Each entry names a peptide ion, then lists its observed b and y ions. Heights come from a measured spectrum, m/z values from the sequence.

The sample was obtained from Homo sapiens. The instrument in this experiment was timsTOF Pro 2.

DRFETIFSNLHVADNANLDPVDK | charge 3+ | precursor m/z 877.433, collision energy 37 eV
1223.61 : 35.5 <b(10)>
1171.56 : 51.6 <y(11)>
1100.52 : 45.8 <y(10)>
1087.02 : 100.0 <b(19)(2+)>
985.49 : 54.8 <y(9)>
880.42 : 56.2 <b(15)(2+)>
765.89 : 72.9 <b(13)(2+)>
680.84 : 64.5 <b(11)(2+)>
586.28 : 5.8 <y(11)(2+)>
458.26 : 82.6 <y(4)>

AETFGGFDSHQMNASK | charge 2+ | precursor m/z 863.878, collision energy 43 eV
1308.53 : 79.2 <b(12)>
1278.55 : 53.3 <y(12)>
1221.53 : 57.5 <y(11)>
1164.51 : 40.8 <y(10)>
1049.43 : 95.8 <b(10)>
1017.44 : 51.7 <y(9)>
902.41 : 77.5 <y(8)>
815.38 : 76.7 <y(7)>
710.31 : 31.7 <b(7)>
678.32 : 56.7 <y(6)>
550.27 : 79.2 <y(5)>
449.20 : 92.5 <b(4)>
419.22 : 100.0 <y(4)>
305.18 : 87.5 <y(3)>

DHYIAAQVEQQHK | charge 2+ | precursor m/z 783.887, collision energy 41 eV
1038.53 : 56.7 <y(9)>
799.37 : 51.1 <b(7)>
600.28 : 100.0 <b(5)>
540.29 : 84.4 <y(4)>
416.16 : 90.1 <b(3)>

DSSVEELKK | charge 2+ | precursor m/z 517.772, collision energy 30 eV
832.48 : 76.6 <y(7)>
745.45 : 100.0 <y(6)>
646.38 : 93.6 <y(5)>
518.21 : 73.4 <b(5)>
517.33 : 53.2 <y(4)>
389.17 : 89.5 <b(4)>
388.29 : 76.6 <y(3)>

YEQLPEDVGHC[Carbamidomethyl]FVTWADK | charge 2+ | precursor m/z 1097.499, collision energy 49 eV
1660.74 : 16.2 <y(14)>
1220.55 : 15.4 <y(10)>
974.45 : 43.4 <b(8)>
866.44 : 83.1 <y(7)>
620.30 : 56.6 <y(5)>
534.26 : 98.5 <b(4)>
519.26 : 80.9 <y(4)>
421.17 : 100.0 <b(3)>

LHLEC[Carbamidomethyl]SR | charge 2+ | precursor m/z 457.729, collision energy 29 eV
801.37 : 20.2 <y(6)>
664.31 : 100.0 <y(5)>
653.31 : 6.7 <b(5)>
551.22 : 54.4 <y(4)>
422.18 : 39.4 <y(3)>
364.23 : 20.0 <b(3)>
251.15 : 44.9 <b(2)>

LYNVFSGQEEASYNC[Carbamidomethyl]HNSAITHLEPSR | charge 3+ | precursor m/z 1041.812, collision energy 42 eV
1318.60 : 83.3 <b(23)(2+)>
1317.59 : 100.0 <y(23)(2+)>
1224.63 : 68.8 <y(11)>
1200.54 : 43.8 <y(21)(2+)>
1172.02 : 86.8 <y(20)(2+)>
1167.53 : 41.7 <b(10)>
1108.00 : 100.0 <y(19)(2+)>
1043.47 : 69.4 <y(18)(2+)>
978.95 : 91.7 <y(17)(2+)>
391.20 : 98.6 <b(3)>
359.20 : 81.9 <y(3)>